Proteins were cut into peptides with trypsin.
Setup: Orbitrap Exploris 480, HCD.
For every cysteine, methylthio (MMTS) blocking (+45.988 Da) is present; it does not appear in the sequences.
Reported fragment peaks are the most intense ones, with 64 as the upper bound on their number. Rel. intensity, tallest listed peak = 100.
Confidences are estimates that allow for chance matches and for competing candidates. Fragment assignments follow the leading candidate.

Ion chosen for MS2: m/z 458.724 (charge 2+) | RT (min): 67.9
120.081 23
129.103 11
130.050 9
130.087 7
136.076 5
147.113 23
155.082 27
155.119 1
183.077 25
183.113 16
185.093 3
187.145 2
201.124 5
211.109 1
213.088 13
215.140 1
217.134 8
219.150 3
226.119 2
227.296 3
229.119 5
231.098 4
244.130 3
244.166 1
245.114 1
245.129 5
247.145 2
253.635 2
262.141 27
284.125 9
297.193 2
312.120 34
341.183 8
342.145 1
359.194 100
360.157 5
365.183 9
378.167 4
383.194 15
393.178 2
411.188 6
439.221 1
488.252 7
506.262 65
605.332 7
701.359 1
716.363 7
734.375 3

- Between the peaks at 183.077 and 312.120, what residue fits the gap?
  The residue mass of glutamate (E) is 129.043, which matches the gap of 129.043.

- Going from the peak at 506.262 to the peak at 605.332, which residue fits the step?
  Difference 99.070, in line with valine (V) (residue mass 99.068).

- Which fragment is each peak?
  y1 +K at 147.113; y2 +D at 262.141; y3 +P at 359.194; y4 +F at 506.262; y4++ at 253.635; y5 +V at 605.332; y6 +E at 734.375; b2 +[Gln->pyro-Glu]-QA at 183.077; b3 +E at 312.120; b4 +V at 411.188; y1-H2O at 129.103; y1-NH3 at 130.087; y2-H2O at 244.130; y2-NH3 at 245.114; y3-H2O at 341.183; y4-H2O at 488.252; y6-H2O at 716.363; b4-H2O at 393.178; a2 at 155.082; a3 at 284.125; a4 at 383.194; PD-CO internal at 185.093; EV-CO internal at 201.124; EV-H2O internal at 211.109; PD internal at 213.088; FP-CO internal at 217.134; VF-CO internal at 219.150; EV internal at 229.119; FP internal at 245.129; VF internal at 247.145; FPD internal at 360.157; immonium F at 120.081

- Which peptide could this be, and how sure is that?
  [Gln->pyro-Glu]-QAEVFPDK
Reliability: 0.99

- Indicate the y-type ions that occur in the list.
  y1, y2, y3, y4, y5 and y6.